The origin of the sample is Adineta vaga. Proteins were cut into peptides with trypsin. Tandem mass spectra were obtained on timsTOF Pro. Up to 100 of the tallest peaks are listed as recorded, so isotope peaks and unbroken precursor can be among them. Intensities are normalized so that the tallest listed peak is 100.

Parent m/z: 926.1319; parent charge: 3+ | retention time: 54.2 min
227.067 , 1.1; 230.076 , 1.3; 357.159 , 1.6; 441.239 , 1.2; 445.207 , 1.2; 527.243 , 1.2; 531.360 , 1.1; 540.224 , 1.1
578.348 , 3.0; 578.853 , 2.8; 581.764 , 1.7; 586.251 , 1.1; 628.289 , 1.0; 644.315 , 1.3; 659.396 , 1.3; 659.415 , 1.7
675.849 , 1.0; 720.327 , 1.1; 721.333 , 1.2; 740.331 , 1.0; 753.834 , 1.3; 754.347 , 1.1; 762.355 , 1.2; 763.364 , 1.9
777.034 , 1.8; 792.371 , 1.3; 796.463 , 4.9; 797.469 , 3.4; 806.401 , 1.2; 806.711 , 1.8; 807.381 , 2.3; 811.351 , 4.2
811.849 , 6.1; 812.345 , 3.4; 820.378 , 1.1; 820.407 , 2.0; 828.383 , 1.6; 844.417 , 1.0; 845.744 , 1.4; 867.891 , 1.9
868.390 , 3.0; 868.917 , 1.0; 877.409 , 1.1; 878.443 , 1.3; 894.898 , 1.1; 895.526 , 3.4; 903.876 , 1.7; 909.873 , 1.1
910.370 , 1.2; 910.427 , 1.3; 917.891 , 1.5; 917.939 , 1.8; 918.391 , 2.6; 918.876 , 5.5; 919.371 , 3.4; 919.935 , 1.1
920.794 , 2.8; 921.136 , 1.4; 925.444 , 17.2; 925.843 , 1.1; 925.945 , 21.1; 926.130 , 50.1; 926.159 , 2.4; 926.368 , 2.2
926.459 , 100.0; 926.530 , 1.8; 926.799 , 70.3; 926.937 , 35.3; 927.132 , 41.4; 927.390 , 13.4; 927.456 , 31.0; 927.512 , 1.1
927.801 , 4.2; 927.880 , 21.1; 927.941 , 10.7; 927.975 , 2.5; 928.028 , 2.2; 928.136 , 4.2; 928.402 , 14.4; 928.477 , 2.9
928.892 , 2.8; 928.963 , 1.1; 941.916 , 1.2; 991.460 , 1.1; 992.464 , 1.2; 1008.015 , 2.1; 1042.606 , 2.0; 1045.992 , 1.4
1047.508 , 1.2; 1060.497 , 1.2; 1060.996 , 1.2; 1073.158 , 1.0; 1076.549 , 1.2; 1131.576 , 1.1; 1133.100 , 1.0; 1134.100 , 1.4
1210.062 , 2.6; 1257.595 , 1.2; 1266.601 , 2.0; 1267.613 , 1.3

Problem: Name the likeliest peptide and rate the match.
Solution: {"SGYGFIHREDTNEDIFVHQTAIVK": 0.99}

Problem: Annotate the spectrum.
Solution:
- y(5), 531.360
- y(10)^2, 578.348
- y(10)^2 iso1, 578.853
- b(10)^2, 581.764
- y(6), 659.415
- b(13)^2, 753.834
- b(7), 762.355
- y(7), 796.463
- y(7) iso1, 797.469
- b(14)^2, 811.351
- b(14)^2 iso1, 811.849
- b(14)^2 iso2, 812.345
- b(15)^2, 867.891
- b(15)^2 iso1, 868.390
- y(8), 895.526
- parent^3, 926.130
- parent^3 iso1, 926.459
- parent^3 iso2, 926.799
- parent^3 iso3, 927.132
- y(17)^2, 1008.015
- y(9), 1042.606
- b(9), 1047.508
- y(18)^2, 1076.549
- y(19)^2, 1133.100
- b(22)-NH3^2, 1257.595